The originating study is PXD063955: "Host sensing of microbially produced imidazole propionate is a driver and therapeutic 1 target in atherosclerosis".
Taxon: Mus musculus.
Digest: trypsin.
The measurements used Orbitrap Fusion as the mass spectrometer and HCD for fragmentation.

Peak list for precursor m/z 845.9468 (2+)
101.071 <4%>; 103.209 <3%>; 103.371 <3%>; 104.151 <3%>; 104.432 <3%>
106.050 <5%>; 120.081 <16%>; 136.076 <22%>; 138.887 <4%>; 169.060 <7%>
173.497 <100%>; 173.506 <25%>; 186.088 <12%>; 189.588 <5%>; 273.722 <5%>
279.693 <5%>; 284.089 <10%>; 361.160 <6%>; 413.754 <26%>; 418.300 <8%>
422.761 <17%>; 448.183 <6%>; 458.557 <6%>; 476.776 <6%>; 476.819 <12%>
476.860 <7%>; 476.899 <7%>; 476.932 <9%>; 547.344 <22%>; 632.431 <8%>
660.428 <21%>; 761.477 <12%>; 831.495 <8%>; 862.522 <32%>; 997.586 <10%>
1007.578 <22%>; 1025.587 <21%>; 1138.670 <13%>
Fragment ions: 106.050 y1, 418.300 b1, 547.344 b2, 660.428 b3, 761.477 b4, 862.522 b5, 1025.587 b6, 1138.670 b7, 1007.578 b6-H2O, 632.431 a3, 997.586 a6, 448.183 int(FGQD), 101.071 imm(Q), 120.081 imm(F), 136.076 imm(Y)
Shortlist:
1) (+304.21)-LELTTYLFGQDS	0.99
Modifications: a TMTpro tag on the N-terminus
Elemental formula: C71[13C]7H120N14[15N]2O25
Error: +0.3 ppm
Matched intensity: 43%
Backbone bonds with an ion: 8 of 11
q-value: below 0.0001
Source protein: Sigma non-opioid intracellular receptor 1 (Sigmar1, O55242)
Protein's organism: Mus musculus
Order not fixed by the main ion series: F8-D11